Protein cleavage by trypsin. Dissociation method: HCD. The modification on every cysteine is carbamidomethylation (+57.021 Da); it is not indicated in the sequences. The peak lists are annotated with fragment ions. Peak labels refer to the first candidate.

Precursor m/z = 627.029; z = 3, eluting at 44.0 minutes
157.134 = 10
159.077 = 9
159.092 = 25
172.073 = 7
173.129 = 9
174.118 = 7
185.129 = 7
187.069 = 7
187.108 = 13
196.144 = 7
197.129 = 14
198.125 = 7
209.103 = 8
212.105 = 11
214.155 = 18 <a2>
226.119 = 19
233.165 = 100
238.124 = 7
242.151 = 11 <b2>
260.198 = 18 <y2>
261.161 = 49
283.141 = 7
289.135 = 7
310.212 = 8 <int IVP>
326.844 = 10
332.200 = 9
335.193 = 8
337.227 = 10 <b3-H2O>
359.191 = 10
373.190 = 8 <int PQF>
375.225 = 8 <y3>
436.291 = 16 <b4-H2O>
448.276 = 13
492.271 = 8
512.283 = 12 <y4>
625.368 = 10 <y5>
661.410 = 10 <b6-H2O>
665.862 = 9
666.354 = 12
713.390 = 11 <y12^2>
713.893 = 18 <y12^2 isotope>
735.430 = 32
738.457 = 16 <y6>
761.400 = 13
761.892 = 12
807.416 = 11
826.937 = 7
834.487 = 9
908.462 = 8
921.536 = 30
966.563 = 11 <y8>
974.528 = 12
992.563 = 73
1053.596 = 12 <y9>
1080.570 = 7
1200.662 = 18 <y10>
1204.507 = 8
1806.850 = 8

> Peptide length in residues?
Residues: 16.

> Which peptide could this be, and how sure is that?
QLIVPQFSDIILHDLK
Conf.: 0.99
Other possibilities: -
Another precursor seems to contribute: FLASVSTVLTSK (2+), giving 261.161 = b2; 332.200 = b3; 335.193 = y3; 448.276 = y4; 735.430 = y7; 992.563 = y10